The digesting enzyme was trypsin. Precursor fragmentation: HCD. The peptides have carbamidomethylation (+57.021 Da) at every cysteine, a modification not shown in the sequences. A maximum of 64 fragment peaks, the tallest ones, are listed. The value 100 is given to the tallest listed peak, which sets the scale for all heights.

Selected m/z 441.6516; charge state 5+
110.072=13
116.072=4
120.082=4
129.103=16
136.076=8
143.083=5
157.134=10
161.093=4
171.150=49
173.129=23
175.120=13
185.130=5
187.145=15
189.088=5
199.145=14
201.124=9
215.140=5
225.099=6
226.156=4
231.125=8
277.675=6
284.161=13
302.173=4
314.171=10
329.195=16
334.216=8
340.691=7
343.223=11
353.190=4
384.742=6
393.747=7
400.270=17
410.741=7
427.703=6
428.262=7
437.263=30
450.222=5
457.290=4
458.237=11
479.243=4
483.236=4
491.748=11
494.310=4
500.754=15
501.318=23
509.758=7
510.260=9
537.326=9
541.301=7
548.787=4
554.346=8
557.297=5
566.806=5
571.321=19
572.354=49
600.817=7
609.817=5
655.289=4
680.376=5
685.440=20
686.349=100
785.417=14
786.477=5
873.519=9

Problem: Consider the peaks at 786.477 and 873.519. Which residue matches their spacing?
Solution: The gap is 87.042, which matches serine (S), residue mass 87.032.

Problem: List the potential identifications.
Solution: KHSPQHTTTLSLSTLATPKR
Match confidence: near certain, 99%

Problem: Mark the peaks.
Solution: 175.120: y1; 400.270: y3; 501.318: y4; 572.354: y5; 685.440: y6; 343.223: y6²⁺; 786.477: y7; 393.747: y7²⁺; 873.519: y8; 437.263: y8²⁺; 537.326: y10²⁺; 353.190: b3; 509.758: b9²⁺; 609.817: b11²⁺; 554.346: y5-H2O; 277.675: y5-H2O²⁺; 334.216: y6-H2O²⁺; 384.742: y7-H2O²⁺; 428.262: y8-H2O²⁺; 500.754: b9-H2O²⁺; 557.297: b10-H2O²⁺; 600.817: b11-H2O²⁺; 284.161: internal TLS-H2O; 302.173: internal TLS; 110.072: immonium H